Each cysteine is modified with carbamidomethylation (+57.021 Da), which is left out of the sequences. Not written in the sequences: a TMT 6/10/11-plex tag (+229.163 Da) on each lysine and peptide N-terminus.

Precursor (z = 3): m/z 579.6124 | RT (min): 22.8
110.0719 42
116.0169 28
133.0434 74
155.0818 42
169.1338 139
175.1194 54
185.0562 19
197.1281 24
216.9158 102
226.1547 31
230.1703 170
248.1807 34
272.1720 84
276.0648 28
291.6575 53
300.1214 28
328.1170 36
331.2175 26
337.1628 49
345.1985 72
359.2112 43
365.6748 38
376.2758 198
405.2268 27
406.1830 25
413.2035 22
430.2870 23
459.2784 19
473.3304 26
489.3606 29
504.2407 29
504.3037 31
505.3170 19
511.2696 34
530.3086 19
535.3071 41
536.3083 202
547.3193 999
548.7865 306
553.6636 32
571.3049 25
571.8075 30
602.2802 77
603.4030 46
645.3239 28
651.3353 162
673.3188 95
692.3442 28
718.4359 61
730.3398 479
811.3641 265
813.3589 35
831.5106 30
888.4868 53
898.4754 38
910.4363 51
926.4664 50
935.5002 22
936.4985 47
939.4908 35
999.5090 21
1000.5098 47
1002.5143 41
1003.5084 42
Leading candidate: DPCAGPVCDCK
Estimated confidence: high
Other possibilities: nothing close
Mods: only the fixed ones | Chemical formula: C65[13C]8H119N17[15N]2O23S3 | Calculated monoisotopic mass: 1735.8097 Da | Precursor mass error: +3.2 ppm | Intensity explained: 39% | Bonds covered: 9 of 10 | Protein's organism: Rattus norvegicus | Precursor neutral mass: 1735.815 Da | Residues the ladder does not order: P2-C3
Peak assignments:
133.0434	imm. C(cam)
230.1703	intact tag
345.1985	b1
376.2758	y1
406.1830	y4 2+
504.2407	y6 2+
536.3083	y2
602.2802	b3
645.3239	a4
651.3353	y3
673.3188	b4
730.3398	b5
811.3641	y4
910.4363	y5
926.4664	b7

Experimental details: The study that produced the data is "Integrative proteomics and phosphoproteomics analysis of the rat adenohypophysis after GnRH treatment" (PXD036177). The origin of the sample is Rattus norvegicus. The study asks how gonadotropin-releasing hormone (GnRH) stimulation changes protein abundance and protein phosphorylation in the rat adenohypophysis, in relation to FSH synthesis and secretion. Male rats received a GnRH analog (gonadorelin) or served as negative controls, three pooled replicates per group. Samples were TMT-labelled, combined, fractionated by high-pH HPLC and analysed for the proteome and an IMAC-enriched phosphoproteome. Digestion of the proteins employed trypsin. The mass spectrometer used was Q Exactive HF, with HCD as the fragmentation method.